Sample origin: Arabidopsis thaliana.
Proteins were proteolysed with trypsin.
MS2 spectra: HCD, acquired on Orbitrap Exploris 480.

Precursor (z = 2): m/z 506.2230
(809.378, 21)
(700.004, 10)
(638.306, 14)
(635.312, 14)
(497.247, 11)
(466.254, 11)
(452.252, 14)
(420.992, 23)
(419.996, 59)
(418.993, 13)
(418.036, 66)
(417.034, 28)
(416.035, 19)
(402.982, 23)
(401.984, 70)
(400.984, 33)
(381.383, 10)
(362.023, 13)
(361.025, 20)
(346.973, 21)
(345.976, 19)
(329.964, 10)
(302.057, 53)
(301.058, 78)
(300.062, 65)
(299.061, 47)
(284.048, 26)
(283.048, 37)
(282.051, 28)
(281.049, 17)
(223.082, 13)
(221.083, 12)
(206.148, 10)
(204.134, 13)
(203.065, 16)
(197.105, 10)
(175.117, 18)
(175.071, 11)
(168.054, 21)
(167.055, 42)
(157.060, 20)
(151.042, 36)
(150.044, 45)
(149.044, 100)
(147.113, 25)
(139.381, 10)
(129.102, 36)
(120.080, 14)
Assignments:
120.08 → immonium F
129.10 → y1-H2O
147.11 → y1
175.07 → a2
203.07 → b2
204.13 → y2
452.25 → y4
638.31 → y6
809.38 → y8
What it could be:
#1 SDGNGEFTGK | 0.85
Molecular formula: C41H62N12O18
Theoretical neutral mass: 1010.4305 Da
Share of listed intensity explained: 12%
From protein: Peroxiredoxin-2E, chloroplastic (PRXIIE, Q949U7)
Taxon: Arabidopsis thaliana
Observed mass: 1010.431 Da
Termini: one end was not made by the enzyme
Residues whose order the peaks leave open: S1-D2, G3-N4, G5-E6, F7-T8